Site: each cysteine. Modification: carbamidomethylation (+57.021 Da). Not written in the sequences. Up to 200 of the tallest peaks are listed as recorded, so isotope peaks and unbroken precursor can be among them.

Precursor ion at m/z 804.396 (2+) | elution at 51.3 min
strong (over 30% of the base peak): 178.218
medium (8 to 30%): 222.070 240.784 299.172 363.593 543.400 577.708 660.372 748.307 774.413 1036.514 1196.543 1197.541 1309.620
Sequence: VAQLCDFNPK(gg)SSK [85%]; else VAQLCDFNPKSSK(gg) [5%]
Positional isomers that this scan does not fully resolve.
Mods: a diglycine remnant of ubiquitin on K10
Monoisotopic mass: 1606.7773 Da
Explained intensity: 44%
Cleavages seen: 5 of 12
Protein: Clathrin light chain B (CLTB, P09497)
Position in protein: 195-207
Residues whose order the peaks leave open: V1-Q3, D6-F7, P9-K13
Peak identities (best match): b3+ = 299.172, y5+ = 660.372, y6+ = 774.413, y8+ = 1036.514, y9+ = 1196.543, y9+ isotope = 1197.541, y10+ = 1309.620

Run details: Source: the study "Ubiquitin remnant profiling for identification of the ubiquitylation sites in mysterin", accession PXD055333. Sampled organism(s): Homo sapiens. Conditions of this sample: strain: HEK293T; material: cells; extract: K-ε-GG ubiquitin remnant peptide enrichment. The proteins were cleaved with trypsin. Spectra from Orbitrap Fusion Lumos, fragmentation method HCD.